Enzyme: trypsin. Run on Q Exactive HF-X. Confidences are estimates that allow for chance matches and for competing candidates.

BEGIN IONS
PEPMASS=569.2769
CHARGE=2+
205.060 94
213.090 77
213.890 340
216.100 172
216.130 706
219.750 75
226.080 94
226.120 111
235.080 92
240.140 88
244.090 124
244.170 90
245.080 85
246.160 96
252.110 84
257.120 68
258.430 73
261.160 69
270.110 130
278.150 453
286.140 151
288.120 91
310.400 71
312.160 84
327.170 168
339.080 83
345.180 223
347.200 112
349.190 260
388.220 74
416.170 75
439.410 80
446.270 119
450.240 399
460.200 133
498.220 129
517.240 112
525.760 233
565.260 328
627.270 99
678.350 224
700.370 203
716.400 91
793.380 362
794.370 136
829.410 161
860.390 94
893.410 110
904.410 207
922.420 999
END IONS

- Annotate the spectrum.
  278.150 y(2) +MK, 349.190 y(3) +A, 450.240 y(4) +T, 565.260 y(5) +D, 678.350 y(6) +I, 793.380 y(7) +D, 922.420 y(8) +E, 525.760 y(9)^2 +K, 216.130 b(2) +SK, 345.180 b(3) +E, 460.200 b(4) +D, 860.390 b(8), 904.410 y(8)-18, 517.240 y(9)-17^2, 327.170 b(3)-18, 270.110 internal DTA-18, 288.120 internal DTA

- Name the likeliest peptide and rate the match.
  SKEDIDTAMK (prob. 99%)

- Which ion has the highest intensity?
  m/z 922.420 represents y(8), namely the last 8 residues (EDIDTAMK), charge 1+.

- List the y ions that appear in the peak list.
  y2, y3, y4, y5, y6, y7, y8 and y9.

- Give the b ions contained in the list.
  b2, b3, b4 and b8.